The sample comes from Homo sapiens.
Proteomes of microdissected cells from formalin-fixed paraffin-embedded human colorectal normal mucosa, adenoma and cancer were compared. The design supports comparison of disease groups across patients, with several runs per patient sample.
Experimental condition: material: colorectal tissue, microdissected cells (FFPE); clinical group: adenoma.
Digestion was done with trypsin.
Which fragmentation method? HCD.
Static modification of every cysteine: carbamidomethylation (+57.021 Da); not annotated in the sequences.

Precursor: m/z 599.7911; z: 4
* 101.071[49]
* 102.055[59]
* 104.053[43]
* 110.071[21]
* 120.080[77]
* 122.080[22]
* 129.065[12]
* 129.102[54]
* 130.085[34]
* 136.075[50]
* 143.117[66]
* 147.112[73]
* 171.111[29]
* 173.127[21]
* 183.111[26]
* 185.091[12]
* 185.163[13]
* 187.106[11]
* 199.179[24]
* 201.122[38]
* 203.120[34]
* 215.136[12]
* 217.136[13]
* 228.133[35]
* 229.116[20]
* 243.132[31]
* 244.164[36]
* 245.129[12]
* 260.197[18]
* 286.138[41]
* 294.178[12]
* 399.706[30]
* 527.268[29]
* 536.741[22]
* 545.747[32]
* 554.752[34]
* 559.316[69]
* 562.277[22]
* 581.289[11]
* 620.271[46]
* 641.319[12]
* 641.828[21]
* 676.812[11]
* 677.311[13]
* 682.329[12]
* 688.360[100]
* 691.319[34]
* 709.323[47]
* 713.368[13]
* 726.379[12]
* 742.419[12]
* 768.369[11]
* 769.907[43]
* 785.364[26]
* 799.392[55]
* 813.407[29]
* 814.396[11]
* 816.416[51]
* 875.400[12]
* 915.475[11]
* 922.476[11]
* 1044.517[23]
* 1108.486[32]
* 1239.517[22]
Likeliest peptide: EFRFEPSSQMIEVQEGQNLK
How sure: confident, 99%
Modified residues: none
Formula: C104H162N28O35S
Monoisotopic mass: 2395.1478 Da
Error: -5.2 ppm
Explained intensity: 64%
Backbone bonds with an ion: 10 of 19
Residues whose order the peaks leave open: E1-E5, P6-Q9, G16-N18
Peak assignments: [(688.360, "y(6)"), (120.080, "imm F"), (147.112, "y(1)"), (559.316, "y(5)"), (102.055, "a(1)"), (799.392, "y(7)-NH3"), (129.102, "y(1)-H2O"), (816.416, "y(7)"), (101.071, "imm Q"), (709.323, "b(5)"), (620.271, "b(10)^2"), (104.053, "imm M"), (201.122, "int(EV-CO)"), (228.133, "int(VQ)"), (691.319, "b(5)-H2O"), (554.752, "b(9)^2"), (130.085, "y(1)-NH3"), (545.747, "b(9)-H2O^2"), (1108.486, "b(9)"), (243.132, "int(IE)"), (399.706, "y(7)-H2O^2"), (1044.517, "y(9)"), (1239.517, "b(10)"), (562.277, "b(4)-H2O"), (229.116, "int(EV)"), (260.197, "y(2)"), (677.311, "b(11)^2+i"), (217.136, "int(MI-CO)"), (875.400, "b(7)-H2O"), (215.136, "int(IE-CO)"), (245.129, "int(MI)"), (185.091, "int(PS)"), (915.475, "y(8)"), (676.812, "b(11)^2")]